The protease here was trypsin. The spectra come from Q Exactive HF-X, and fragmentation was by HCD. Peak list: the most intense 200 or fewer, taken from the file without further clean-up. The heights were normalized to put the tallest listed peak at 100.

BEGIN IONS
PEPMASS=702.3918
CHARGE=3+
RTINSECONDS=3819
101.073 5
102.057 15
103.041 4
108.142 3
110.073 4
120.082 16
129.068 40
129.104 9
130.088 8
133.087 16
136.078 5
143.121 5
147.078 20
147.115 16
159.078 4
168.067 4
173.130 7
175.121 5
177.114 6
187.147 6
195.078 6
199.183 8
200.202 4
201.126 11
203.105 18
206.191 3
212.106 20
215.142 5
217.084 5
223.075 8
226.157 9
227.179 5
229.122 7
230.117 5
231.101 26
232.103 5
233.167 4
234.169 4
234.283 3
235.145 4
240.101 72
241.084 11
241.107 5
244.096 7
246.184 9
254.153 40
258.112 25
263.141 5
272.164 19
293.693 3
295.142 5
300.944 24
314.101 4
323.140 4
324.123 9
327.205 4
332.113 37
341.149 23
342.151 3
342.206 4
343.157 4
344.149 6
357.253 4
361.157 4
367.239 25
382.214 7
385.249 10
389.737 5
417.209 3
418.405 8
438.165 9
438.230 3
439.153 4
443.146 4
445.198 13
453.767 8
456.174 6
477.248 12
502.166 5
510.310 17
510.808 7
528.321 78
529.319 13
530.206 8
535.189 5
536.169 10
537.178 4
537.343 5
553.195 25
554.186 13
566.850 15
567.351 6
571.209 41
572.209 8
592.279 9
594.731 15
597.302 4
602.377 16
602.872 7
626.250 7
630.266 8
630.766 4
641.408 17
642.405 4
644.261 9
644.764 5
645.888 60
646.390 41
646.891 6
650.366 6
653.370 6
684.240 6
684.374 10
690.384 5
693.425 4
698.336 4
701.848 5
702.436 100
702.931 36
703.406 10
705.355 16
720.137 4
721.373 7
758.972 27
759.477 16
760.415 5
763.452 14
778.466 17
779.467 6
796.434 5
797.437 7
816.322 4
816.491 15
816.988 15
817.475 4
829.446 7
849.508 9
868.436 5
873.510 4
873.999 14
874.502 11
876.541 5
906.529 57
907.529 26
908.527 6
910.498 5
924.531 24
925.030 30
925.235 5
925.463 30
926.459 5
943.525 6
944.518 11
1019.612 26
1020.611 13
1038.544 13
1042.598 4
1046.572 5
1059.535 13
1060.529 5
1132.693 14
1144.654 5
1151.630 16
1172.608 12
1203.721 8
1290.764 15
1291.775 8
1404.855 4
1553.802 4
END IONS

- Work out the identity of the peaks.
  528.321	y5
240.101	b2-H2O
645.888	y13++
906.529	y9
571.209	b5-H2O
646.390	y13++ isotope
129.068	int GA
254.153	int LSA-H2O
332.113	int TDN[Deamidated]
925.030	y18++ isotope
758.972	y15++
1019.612	y10
907.529	y9 isotope
258.112	b2
924.531	y18++
341.149	b3-H2O
272.164	int LSA
641.408	y6
778.466	y7
510.310	y10++
147.115	y1
602.377	y12++
759.477	y15++ isotope
102.057	a1
816.988	y16++ isotope
816.491	y16++
566.850	y11++
1290.764	y13
1132.693	y11
873.999	y17++
1020.611	y10 isotope
445.198	int TDN[Deamidated]L
241.084	b2-NH3
201.126	int LS
874.502	y17++ isotope
385.249	int LLSA
246.184	y2
129.104	y1-H2O
849.508	y8
453.767	y9++
130.088	y1-NH3
1203.721	y12
572.209	b5-H2O isotope
199.183	int LL-CO
1291.775	y13 isotope
229.122	int N[Deamidated]L
510.808	y10++ isotope
829.446	b16-NH3++
382.214	int PGQV
173.130	int LS-CO
646.891	y13++ 2nd isotope
908.527	y9 2nd isotope
779.467	y7 isotope
344.149	int DN[Deamidated]L
567.351	y11++ isotope
456.174	b4-H2O
227.179	int LL
230.117	a2
101.073	imm Q
217.084	int TD
389.737	y7++
159.078	int SA
693.425	y14-H2O++
314.101	int TDN[Deamidated]-H2O
342.206	int N[Deamidated]LL
110.073	imm H
342.151	b3-H2O isotope

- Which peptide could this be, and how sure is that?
  EQTDN[Deamidated]LLSALLGAHLPGQVK (prob. 0.99)

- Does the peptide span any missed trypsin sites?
  Count: 0.

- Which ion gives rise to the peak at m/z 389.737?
  The signal at m/z 389.737 is annotated y7++: the last 7 residues (HLPGQVK), charge 2+.

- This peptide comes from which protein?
  Homoserine kinase (thrB, A0A9Q3SXY0, Leuconostoc gasicomitatum), residues 258 to 277.

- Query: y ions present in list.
  y1, y2, y5, y6, y7, y8, y9, y10, y11, y12, y13, y15, y16, y17 and y18.